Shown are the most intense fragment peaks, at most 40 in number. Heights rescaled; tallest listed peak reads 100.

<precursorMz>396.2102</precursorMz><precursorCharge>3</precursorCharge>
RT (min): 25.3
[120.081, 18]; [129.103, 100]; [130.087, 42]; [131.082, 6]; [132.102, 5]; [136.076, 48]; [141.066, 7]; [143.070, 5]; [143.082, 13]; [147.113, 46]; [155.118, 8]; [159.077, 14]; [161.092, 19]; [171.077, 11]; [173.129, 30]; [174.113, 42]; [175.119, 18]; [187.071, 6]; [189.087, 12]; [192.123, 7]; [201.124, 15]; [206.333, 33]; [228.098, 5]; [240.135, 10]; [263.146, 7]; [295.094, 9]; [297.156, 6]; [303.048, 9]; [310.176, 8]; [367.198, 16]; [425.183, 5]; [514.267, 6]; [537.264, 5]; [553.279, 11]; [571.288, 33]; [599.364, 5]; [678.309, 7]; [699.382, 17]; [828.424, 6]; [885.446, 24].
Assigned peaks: 147.113 [y1 +K], 310.176 [y2 +Y], 367.198 [y3 +G], 514.267 [y4 +F], 571.288 [y5 +G], 699.382 [y6 +K], 828.424 [y7 +E], 885.446 [y8 +G], 537.264 [y10^2 +ST], 201.124 [b2 +LS], 129.103 [y1-H2O], 130.087 [y1-NH3], 173.129 [a2], 131.082 [internal-TG-CO], 141.066 [internal-TG-H2O], 159.077 [internal-TG], 161.092 [internal-ST-CO], 171.077 [internal-ST-H2O], 187.071 [internal-GE], 189.087 [internal-ST], 425.183 [internal-GFGY], 120.081 [imm. F], 136.076 [imm. Y]
Best candidate: LSTGEKGFGYK
Assignment confidence: 0.99
Molecular formula: C54H83N13O17 | Precursor error: +4.9 ppm | Explained intensity: 71% | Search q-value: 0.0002 | Organism: Homo sapiens | Peptide ends: one end was not made by the enzyme

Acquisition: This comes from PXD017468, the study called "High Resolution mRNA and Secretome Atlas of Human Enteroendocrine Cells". Origin (species): Homo sapiens. The peptides come from proteins digested with trypsin. Note that the data were acquired on Q Exactive HF with HCD fragmentation.